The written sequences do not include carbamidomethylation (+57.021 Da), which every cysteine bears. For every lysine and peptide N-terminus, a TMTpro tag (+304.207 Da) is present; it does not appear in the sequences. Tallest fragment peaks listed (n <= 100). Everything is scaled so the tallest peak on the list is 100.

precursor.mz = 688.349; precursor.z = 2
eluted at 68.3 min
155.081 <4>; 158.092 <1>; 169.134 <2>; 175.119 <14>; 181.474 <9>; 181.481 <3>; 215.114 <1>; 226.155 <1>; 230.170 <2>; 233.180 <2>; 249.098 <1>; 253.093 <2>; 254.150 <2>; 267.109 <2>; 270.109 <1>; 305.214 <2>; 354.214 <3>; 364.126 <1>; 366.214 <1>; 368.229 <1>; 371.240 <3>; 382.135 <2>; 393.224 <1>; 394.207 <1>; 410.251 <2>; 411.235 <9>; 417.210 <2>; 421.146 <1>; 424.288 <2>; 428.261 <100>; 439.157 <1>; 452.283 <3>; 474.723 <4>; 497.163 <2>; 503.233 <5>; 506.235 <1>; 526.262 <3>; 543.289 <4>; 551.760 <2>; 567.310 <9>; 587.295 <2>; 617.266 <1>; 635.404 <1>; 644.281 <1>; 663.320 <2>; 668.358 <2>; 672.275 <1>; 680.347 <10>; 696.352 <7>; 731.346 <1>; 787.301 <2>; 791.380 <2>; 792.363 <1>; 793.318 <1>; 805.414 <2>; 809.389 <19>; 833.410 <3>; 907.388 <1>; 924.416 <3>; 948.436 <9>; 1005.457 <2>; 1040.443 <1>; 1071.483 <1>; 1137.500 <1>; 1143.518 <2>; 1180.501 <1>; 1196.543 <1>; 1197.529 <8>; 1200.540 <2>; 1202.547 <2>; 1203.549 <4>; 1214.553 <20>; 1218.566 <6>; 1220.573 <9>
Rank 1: FDEHDGPVR (0.99)
Modified residues: only the fixed ones | Elemental formula: C54[13C]7H91N15[15N]2O19 | Calculated monoisotopic mass: 1374.6853 Da | Share of listed intensity explained: 72% | Order taken from the database: none
Peaks accounted for: [(428.261, "y4"), (809.389, "y7"), (175.119, "y1"), (680.347, "y6"), (567.310, "b2"), (411.235, "y4-NH3"), (948.436, "b5"), (696.352, "b3"), (503.233, "b6^2"), (474.723, "b5^2"), (543.289, "y5"), (155.081, "internal GP"), (452.283, "b1"), (526.262, "y5-NH3"), (924.416, "y8"), (371.240, "y3"), (833.410, "b4"), (354.214, "y3-NH3"), (253.093, "internal HD"), (382.135, "internal DEH"), (497.163, "internal DEHD"), (254.150, "internal GPV"), (668.358, "a3"), (305.214, "cleaved tag"), (805.414, "a4"), (424.288, "a1"), (663.320, "y6-NH3"), (551.760, "b7^2"), (791.380, "y7-H2O"), (410.251, "y4-H2O"), (267.109, "internal EH"), (1005.457, "b6"), (417.210, "b4^2"), (249.098, "internal EH-H2O"), (792.363, "y7-NH3"), (907.388, "y8-NH3"), (364.126, "internal DEH-H2O"), (158.092, "y1-NH3"), (439.157, "internal EHDG"), (270.109, "internal DGP")]

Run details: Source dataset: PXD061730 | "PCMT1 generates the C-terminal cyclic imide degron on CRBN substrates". Species in the dataset: Homo sapiens and Mus musculus. Proteolytic enzyme: trypsin. Fragmentation by HCD; spectra measured on Orbitrap Eclipse.